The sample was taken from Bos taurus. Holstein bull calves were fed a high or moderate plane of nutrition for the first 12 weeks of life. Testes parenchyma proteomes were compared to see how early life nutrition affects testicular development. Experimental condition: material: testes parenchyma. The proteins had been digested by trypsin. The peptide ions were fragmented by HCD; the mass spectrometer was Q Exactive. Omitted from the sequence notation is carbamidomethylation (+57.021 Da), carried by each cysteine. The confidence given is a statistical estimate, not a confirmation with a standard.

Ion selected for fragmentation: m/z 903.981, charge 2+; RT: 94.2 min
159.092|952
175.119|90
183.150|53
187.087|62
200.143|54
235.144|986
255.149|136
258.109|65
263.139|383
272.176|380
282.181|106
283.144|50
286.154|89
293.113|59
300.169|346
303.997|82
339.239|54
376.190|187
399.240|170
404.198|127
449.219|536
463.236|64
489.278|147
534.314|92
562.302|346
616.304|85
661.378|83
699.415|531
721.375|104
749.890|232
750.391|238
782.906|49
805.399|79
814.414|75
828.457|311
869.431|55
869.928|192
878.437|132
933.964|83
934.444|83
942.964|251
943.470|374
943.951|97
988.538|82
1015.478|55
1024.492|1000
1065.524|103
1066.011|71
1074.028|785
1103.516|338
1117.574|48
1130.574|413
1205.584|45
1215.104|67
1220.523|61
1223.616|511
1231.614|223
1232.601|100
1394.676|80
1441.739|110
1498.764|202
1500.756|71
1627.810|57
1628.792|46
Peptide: LSVLYNEAQEELSALK (confidence 0.90)
Mods: none
Chemical formula: C80H131N19O28
Intensity explained: 5%
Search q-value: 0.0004
Protein match: Centrosome protein 4 (CEP135, Q0V892)
Residues: 536-551
Protein's organism: Bos taurus
Precursor neutral mass: 1805.947 Da
Order taken from the database: L1-L4, A8-K16
Peak assignments: y_9 988.538, y_10 1117.574, y_11 1231.614, y_11++ 616.304, y_12 1394.676, b_3-H2O 282.181